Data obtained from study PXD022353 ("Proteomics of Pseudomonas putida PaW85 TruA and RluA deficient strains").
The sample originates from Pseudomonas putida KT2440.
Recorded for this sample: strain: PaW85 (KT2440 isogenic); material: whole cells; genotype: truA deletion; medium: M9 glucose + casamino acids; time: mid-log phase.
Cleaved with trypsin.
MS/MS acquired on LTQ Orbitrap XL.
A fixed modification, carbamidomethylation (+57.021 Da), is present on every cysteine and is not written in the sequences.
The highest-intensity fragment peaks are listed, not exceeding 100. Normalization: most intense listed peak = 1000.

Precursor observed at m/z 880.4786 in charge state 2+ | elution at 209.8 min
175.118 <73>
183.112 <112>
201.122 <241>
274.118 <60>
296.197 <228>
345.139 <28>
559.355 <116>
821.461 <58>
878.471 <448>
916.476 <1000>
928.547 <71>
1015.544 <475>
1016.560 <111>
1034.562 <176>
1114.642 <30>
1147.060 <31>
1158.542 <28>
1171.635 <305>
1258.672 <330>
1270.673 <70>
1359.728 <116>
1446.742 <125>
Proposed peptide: VTLSTSGVVPMIDELAK (90%)
PTMs: none
Chemical formula: C77H134N18O26S
Theoretical neutral mass: 1758.9437 Da
Error: -0.6 ppm
Intensity explained: 67%
Backbone bonds with an ion: 6 of 16
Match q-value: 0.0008
From protein: Dual-specificity RNA methyltransferase RlmN (rlmN, Q88PK0)
Organism: Pseudomonas putida
Residues whose order the peaks leave open: V1-T2, S4-T5, G7-V8, P10-K17
Fragment assignments: y8 916.476, y9 1015.544, y12 1258.672, y11 1171.635, b2 201.122, b3-H2O 296.197, y14 1446.742, b2-H2O 183.112